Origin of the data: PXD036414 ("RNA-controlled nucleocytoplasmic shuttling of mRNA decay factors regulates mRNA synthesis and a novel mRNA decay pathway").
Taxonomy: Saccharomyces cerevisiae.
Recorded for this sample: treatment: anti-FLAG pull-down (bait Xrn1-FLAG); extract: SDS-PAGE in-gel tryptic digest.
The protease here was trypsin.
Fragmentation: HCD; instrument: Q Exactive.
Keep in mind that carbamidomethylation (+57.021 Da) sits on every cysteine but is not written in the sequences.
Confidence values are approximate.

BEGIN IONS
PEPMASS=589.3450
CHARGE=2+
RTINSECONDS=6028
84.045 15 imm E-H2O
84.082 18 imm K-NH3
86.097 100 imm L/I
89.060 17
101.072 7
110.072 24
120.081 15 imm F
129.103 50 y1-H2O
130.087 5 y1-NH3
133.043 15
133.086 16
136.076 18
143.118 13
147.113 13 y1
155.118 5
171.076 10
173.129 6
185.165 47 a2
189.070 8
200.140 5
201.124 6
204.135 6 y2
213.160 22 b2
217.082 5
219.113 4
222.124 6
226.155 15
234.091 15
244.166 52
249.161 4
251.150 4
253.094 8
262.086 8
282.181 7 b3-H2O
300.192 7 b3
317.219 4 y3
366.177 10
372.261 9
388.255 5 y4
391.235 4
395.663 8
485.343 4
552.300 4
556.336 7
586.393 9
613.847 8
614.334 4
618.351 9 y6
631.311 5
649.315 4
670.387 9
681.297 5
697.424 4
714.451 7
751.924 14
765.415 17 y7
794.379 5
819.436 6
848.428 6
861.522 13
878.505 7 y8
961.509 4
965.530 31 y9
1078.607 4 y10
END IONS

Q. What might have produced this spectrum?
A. VLSLFTEAIGK
Chance of being right: 0.99

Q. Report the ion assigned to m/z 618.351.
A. Ion y6 is the peak at m/z 618.351: the last 6 residues (TEAIGK), charge 1+.

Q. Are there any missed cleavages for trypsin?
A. Missed sites: 0.

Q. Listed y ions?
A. y1, y2, y3, y4, y6, y7, y8, y9 and y10.

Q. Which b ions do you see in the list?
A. b2 and b3.